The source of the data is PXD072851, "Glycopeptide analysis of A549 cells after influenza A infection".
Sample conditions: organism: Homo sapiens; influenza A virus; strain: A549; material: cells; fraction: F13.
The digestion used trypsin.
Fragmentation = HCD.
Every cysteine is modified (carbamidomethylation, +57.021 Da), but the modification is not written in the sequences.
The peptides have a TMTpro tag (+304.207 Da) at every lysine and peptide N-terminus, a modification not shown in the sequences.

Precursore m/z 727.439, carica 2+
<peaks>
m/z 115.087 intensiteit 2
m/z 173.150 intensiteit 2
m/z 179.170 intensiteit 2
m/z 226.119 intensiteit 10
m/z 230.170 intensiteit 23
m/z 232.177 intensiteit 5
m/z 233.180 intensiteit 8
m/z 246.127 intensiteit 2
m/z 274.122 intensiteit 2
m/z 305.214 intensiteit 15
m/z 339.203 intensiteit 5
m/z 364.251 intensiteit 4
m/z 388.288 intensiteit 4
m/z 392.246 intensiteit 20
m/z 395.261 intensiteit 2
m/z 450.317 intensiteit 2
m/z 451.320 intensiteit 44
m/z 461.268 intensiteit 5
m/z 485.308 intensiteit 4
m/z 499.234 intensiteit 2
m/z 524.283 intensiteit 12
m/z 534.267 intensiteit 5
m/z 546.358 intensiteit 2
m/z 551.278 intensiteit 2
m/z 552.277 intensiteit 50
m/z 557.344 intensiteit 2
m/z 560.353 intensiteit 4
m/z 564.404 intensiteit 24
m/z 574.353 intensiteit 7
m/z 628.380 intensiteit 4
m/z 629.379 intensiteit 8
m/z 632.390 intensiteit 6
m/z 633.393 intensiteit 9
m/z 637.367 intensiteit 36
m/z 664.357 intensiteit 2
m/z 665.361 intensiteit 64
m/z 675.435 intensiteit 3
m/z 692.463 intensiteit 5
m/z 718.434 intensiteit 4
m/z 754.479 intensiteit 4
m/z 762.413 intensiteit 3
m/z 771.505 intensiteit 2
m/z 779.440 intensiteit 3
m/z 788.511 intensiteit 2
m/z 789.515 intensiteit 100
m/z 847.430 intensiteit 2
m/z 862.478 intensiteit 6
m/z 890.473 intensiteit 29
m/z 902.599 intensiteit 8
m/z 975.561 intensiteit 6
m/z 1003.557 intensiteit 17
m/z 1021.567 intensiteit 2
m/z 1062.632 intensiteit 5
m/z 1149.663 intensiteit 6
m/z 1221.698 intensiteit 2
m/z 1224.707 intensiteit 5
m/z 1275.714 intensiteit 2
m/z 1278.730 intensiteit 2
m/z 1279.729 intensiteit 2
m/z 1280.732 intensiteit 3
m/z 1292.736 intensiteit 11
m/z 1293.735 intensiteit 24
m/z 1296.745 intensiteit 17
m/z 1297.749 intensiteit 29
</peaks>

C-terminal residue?
The residue is lysine (K).

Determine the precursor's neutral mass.
1452.863 Da, where the mass equals 2 times (m/z − 1.00728).

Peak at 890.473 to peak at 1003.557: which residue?
It works out to 113.084, which fits leucine or isoleucine (L/I) (residue mass 113.084).

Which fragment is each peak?
226.119: internal-PQ, 246.127: internal-CL-CO, 274.122: internal-CL, 305.214: cleaved tag, 339.203: internal-LPQ, 364.251: a1, 392.246: b1, 395.261: y4++, 451.320: y1, 499.234: internal-CLPQ, 524.283: a2, 534.267: b2-H2O, 552.277: b2, 564.404: y2, 637.367: a3, 665.361: b3, 675.435: y3-NH3, 692.463: y3, 718.434: prec-H2O++, 762.413: b4, 771.505: y4-H2O, 789.515: y4, 862.478: a5, 890.473: b5, 902.599: y5, 975.561: a6, 1003.557: b6, 1062.632: y6

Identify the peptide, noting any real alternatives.
SCLPQIK (0.99)

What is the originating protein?
Copine-3 (CPNE3, O75131, Homo sapiens), residues 384 to 390.

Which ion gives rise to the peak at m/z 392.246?
m/z 392.246 is b1: the first residue (S), charge 1+.

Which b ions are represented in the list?
b1, b2, b3, b4, b5 and b6.